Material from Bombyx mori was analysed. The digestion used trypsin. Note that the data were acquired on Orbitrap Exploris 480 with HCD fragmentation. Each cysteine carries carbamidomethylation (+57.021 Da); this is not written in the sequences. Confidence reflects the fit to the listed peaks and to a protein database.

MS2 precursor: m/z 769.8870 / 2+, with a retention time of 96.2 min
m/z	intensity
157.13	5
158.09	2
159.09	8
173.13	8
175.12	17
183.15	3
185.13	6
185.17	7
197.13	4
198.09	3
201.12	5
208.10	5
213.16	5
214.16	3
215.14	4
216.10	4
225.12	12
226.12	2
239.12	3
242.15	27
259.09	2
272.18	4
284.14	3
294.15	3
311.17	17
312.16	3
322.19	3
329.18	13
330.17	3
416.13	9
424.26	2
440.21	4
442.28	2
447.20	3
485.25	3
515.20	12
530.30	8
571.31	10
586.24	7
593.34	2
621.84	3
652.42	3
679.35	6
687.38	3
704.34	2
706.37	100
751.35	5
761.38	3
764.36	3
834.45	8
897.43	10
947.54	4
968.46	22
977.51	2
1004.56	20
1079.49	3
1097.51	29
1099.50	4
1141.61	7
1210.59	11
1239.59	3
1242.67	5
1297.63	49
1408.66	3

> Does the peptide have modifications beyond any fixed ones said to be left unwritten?
None.

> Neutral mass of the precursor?
1537.759 Da. Working: subtract the proton mass 1.00728 from the m/z, then multiply by 2.

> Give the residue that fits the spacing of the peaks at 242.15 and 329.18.
Here the gap is 87.03, a match for serine (S) with its residue mass of 87.03.

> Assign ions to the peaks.
y1-NH3	158.09
imm W	159.09
int. SI-CO	173.13
y1	175.12
int. QS-H2O	198.09
int. SI	201.12
a2	214.16
int. QS	216.10
b2-NH3	225.12
b2	242.15
b3-H2O	311.17
y2	322.19
b3	329.18
int. SIE	330.17
b4-H2O	424.26
y6-H2O^2+	440.21
y3	485.25
b5	571.31
y11-H2O^2+	704.34
precursor-NH3^2+	761.38
y6	897.43
y7	968.46
y8-H2O	1079.49
y8	1097.51
y9	1210.59
y10	1297.63
y11-NH3	1408.66

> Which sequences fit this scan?
LQSIEAEPWYFR
Probability correct: 0.99

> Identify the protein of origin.
Tyrosine-protein kinase (SRC, H6WWN8), residues 115 to 126 (other genes whose proteins hold it: 1).